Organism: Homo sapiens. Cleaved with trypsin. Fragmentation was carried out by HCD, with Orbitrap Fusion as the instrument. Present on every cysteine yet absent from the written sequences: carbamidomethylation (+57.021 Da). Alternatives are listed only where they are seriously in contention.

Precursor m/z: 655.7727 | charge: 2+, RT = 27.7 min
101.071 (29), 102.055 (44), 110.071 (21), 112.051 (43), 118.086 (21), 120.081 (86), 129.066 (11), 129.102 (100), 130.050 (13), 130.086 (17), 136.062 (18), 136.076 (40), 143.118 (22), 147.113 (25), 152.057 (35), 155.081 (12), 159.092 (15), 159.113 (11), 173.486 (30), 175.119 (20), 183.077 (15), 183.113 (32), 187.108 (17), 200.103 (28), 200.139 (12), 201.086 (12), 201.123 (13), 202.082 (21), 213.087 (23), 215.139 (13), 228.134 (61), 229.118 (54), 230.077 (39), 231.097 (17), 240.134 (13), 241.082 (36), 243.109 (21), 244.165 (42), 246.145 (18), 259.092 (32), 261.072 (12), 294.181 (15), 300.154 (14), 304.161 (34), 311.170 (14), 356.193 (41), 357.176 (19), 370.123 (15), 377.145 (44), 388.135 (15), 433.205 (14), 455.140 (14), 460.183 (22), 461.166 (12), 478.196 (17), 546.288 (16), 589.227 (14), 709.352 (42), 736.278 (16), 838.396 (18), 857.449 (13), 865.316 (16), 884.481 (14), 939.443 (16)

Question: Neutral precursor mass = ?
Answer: Evaluating 2 × (m/z − 1.00728) gives 1309.531 Da.

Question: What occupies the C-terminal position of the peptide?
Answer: Valine, V.

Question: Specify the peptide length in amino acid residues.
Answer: 11 residues.

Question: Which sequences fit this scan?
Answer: NDFTEEEEAQV - 0.99

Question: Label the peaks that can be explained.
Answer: y1 118.086; y2 246.145; b2 230.077; b3 377.145; b4 478.196; b6 736.278; b7 865.316; y2-H2O 228.134; y2-NH3 229.118; y3-NH3 300.154; b4-H2O 460.183; b4-NH3 461.166; b5-H2O 589.227; a2 202.082; int. EEE-H2O 370.123; int. EEE 388.135; immonium Q 101.071; immonium E 102.055; immonium F 120.081

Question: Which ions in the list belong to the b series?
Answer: b2, b3, b4, b6 and b7.

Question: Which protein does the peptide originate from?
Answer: S-phase kinase-associated protein 1 (SKP1, P63208), residues 143 to 153.

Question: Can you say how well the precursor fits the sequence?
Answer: Compared with the calculated m/z (655.7728), the error amounts to -0.1 ppm.